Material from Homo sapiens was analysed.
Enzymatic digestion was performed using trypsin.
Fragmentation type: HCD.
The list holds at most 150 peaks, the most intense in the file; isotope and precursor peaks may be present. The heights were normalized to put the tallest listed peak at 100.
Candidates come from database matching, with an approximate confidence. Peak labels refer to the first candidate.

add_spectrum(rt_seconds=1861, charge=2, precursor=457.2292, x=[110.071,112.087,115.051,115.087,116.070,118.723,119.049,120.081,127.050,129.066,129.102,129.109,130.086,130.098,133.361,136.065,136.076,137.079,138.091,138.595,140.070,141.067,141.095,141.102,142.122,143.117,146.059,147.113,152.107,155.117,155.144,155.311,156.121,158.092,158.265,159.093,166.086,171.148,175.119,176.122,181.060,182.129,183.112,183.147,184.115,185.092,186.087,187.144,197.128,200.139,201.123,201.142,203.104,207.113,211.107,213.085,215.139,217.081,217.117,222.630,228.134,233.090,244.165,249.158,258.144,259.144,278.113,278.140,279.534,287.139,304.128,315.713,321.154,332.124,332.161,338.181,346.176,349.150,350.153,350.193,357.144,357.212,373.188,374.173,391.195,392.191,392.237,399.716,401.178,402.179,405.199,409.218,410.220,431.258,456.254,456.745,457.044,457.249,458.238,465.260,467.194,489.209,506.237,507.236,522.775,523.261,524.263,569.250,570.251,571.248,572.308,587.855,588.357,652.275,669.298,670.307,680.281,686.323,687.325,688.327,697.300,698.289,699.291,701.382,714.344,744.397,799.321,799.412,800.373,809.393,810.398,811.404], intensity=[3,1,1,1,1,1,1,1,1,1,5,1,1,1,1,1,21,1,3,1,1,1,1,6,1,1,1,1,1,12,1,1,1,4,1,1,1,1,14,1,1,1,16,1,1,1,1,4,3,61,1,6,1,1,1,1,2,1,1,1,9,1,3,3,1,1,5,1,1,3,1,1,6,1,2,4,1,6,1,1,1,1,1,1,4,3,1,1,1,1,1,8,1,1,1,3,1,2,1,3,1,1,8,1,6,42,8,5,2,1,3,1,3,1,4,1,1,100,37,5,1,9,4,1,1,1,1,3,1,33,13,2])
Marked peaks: y1+ 175.119 | y2+ 338.181 | y3+ 409.218 | y4+ 523.261 | y5+ 686.323 | y6+ 799.412 | b2+ 228.134 | b3+ 391.195 | y1-NH3+ 158.092 | y2-NH3+ 321.154 | y3-NH3+ 392.191 | y4-NH3+ 506.237 | y5-NH3+ 669.298 | b2-NH3+ 211.107 | b3-H2O+ 373.188 | b3-NH3+ 374.173 | a2+ 200.139 | int NA 186.087 | int YN 278.113 | int YNA 349.150 | R-NH3 immonium 112.087 | Y immonium 136.076 | Y immonium iso1 137.079 | y1+ iso1 176.122 | a2+ iso1 201.142 | int YNA iso1 350.153 | y3+ iso1 410.220 | y4-NH3+ iso1 507.236 | y4+ iso1 524.263 | y5-NH3+ iso1 670.307 | y5+ iso1 687.325 | y5+ iso2 688.327
Proposed peptide: NLYNAYR (very strong, 99%)
Precursor mass error: -1.7 ppm
Bond coverage: 6 of 6
From protein: Extracellular tyrosine-protein kinase PKDCC (PKDCC, Q504Y2)
Taxon: Homo sapiens
Observed mass: 912.444 Da
Residues whose order the peaks leave open: none